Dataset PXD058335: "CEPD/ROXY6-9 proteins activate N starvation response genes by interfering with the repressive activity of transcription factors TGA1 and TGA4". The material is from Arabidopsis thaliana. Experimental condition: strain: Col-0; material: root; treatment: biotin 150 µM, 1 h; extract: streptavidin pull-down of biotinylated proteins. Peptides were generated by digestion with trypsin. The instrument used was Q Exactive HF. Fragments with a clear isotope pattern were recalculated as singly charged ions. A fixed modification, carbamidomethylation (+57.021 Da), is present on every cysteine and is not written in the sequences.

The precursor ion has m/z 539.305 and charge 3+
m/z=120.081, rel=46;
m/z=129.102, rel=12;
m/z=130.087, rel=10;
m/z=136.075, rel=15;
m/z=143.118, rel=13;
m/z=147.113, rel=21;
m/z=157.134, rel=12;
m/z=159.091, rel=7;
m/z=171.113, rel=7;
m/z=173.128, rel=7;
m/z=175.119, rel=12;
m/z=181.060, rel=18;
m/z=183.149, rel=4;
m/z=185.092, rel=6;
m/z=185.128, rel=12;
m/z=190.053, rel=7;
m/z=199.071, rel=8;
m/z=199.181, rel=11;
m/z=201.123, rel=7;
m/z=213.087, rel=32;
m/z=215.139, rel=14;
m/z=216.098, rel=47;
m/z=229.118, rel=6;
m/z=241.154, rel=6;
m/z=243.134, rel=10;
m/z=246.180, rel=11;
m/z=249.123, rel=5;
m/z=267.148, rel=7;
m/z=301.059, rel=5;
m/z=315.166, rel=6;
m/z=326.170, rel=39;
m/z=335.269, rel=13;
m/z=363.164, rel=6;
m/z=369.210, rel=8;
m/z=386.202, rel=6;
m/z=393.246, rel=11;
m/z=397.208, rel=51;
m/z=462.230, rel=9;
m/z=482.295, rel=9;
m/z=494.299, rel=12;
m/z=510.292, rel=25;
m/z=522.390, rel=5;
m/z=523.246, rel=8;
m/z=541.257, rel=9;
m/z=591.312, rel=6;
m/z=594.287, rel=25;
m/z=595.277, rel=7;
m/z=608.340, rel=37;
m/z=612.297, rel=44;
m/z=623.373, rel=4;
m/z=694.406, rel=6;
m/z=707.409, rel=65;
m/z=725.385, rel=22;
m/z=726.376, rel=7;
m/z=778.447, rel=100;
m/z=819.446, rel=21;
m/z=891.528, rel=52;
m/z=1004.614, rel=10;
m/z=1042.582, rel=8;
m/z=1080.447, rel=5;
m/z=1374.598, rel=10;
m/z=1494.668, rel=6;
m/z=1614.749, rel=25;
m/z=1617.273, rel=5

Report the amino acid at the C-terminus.
K, lysine.

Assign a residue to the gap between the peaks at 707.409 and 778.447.
The gap equals 71.038 and corresponds to alanine (A), which has a residue mass of 71.037.

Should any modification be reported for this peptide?
The answer is no.

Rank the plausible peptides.
SQPDLAILAVNTFVK (99%)

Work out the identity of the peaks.
  120.081 imm F
  129.102 y1-H2O
  130.087 y1-NH3
  143.118 internal AV-CO
  147.113 y1
  157.134 internal LA-CO
  171.113 internal AV
  185.092 internal PD-CO
  185.128 internal LA
  199.071 b2-NH3
  201.123 internal DL-CO
  213.087 internal PD
  216.098 b2
  229.118 internal DL
  246.180 y2
  249.123 internal TF
  315.166 internal VNT
  326.170 internal PDL
  363.164 internal NTF
  386.202 internal AVNT
  393.246 y3
  397.208 internal PDLA
  494.299 y4
  510.292 y14+++
  523.246 b5-H2O
  541.257 b5
  591.312 y5-NH3
  594.287 b6-H2O
  595.277 b6-NH3
  608.340 y5
  612.297 b6
  623.373 internal PDLAIL
  707.409 y6
  725.385 b7
  778.447 y7
  891.528 y8
  1004.614 y9